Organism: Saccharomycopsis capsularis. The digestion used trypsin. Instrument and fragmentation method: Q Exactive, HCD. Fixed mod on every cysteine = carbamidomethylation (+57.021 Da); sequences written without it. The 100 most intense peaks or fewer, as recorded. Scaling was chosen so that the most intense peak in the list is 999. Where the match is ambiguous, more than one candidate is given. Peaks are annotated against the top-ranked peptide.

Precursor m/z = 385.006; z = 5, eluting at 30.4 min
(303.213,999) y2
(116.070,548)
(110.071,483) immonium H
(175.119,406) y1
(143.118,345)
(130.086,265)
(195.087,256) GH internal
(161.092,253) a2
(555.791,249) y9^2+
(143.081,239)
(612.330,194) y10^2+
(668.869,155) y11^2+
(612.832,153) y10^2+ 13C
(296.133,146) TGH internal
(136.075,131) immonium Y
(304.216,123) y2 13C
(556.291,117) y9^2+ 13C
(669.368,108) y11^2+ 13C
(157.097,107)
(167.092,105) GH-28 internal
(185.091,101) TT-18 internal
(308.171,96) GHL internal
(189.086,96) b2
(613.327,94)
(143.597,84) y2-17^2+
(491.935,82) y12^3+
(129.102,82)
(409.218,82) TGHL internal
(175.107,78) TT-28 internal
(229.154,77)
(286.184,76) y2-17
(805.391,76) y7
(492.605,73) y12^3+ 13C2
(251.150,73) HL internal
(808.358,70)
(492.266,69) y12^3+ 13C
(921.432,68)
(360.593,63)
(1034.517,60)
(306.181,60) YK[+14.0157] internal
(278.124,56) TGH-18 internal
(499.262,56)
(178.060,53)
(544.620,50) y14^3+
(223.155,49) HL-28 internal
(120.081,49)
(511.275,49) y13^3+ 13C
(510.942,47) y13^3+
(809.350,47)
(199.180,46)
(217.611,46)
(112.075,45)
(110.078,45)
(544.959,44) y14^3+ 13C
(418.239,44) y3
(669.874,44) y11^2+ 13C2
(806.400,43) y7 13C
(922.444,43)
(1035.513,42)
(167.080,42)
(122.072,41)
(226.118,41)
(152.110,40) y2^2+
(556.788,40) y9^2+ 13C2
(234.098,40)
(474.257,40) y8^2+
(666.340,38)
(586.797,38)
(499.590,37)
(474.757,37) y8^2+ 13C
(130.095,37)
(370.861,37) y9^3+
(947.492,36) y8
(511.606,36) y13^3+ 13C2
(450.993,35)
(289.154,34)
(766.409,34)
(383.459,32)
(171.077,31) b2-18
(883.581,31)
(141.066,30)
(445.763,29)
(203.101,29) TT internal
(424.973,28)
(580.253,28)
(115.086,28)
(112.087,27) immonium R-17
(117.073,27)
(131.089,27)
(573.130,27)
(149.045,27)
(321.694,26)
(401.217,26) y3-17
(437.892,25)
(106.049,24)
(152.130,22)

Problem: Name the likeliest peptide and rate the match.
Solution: STTTGHLIYK[+14.0157]CGGIDKR [probable, 90%]

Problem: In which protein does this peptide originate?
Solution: Elongation factor 1-alpha (DASC09_009800, A0AAV5QFD5, Saccharomycopsis crataegensis), residues 21 to 37.